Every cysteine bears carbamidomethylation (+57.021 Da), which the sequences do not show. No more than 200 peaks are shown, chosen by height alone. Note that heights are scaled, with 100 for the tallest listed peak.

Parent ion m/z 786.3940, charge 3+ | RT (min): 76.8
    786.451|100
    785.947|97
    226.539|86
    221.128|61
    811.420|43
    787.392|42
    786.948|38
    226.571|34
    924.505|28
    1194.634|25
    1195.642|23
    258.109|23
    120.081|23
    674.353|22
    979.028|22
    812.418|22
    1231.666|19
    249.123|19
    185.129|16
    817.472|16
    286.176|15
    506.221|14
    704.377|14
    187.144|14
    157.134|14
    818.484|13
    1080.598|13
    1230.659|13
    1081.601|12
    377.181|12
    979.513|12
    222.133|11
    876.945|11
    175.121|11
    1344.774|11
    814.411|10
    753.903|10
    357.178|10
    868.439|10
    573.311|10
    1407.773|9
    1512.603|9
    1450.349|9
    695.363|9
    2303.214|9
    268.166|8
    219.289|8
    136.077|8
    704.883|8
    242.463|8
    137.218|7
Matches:
- TFQEVMDVNVNGVLHTAQAAGR (99%)
Modified residues: none
Precursor mass error: +0.3 ppm
Intensity explained: 42%
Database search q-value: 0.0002
Source protein: NAD-binding protein (FOMPIDRAFT_49935, S8DLU8)
Position in protein: 187-208
Observed mass: 2356.160 Da
Order not shown by the fragments: T1-F2, M6-D7, N9-V10, G12-V13, A17-G21
Ions assigned: imm F at 120.081 | y1+ at 175.121 | a2+ at 221.128 | a2+ M+1 at 222.133 | b2+ at 249.123 | int(QE) at 258.109 | int(QEV) at 357.178 | b3+ at 377.181 | b4+ at 506.221 | y6+ at 573.311 | y7+ at 674.353 | y14-H2O++ at 695.363 | y14++ at 704.377 | y14++ M+1 at 704.883 | y15++ at 753.903 | y8+ at 811.420 | y8+ M+1 at 812.418 | y17-NH3++ at 868.439 | y17++ at 876.945 | y9+ at 924.505 | y11+ at 1080.598 | y11+ M+1 at 1081.601 | y12+ at 1194.634 | y12+ M+1 at 1195.642 | y14+ at 1407.773

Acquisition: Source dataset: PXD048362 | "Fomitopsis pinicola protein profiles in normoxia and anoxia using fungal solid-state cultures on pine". The sample under study is from Fomitopsis pinicola. Enzyme used for proteolysis: trypsin. Analysis was carried out on Orbitrap Exploris 480.